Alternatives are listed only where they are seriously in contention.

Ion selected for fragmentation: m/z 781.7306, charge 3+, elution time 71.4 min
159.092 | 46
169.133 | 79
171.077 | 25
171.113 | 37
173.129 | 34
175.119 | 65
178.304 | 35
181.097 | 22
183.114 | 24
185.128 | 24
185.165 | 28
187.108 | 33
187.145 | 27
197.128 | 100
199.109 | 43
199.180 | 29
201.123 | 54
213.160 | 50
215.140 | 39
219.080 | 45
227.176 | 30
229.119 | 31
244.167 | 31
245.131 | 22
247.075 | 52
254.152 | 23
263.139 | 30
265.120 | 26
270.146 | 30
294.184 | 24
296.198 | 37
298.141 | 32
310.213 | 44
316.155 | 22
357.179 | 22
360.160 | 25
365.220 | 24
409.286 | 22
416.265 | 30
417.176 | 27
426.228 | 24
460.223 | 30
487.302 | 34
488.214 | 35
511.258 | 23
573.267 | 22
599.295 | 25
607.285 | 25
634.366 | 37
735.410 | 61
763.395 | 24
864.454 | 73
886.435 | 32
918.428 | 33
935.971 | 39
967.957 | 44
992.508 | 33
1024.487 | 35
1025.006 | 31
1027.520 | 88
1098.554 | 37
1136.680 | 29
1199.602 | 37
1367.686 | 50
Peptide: DMIDSLSLTPATAYETFAAVAR (90%)
PTMs: none; Elemental formula: C103H163N25O35S; Precursor error: +10.0 ppm; Backbone bonds with an ion: 12 of 21; Measured neutral mass: 2342.170 Da; Order taken from the database: D1-M2, D4-T9, P10-A11, A19-A21
Labelled peaks:
175.119  y1
219.080  a2
247.075  b2
270.146  internal TPA
360.160  b3
416.265  y4
487.302  y5
634.366  y6
735.410  y7
864.454  y8
992.508  y19²⁺
1027.520  y9
1098.554  y10
1199.602  y11
1367.686  y13

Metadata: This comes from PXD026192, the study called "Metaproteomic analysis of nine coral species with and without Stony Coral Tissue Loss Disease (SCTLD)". Conditions of this sample: organism: Pseudodiploria clivosa; material: coral nubbin (tissue with skeleton). Proteins were proteolysed with trypsin. Instrument: Orbitrap Fusion Lumos.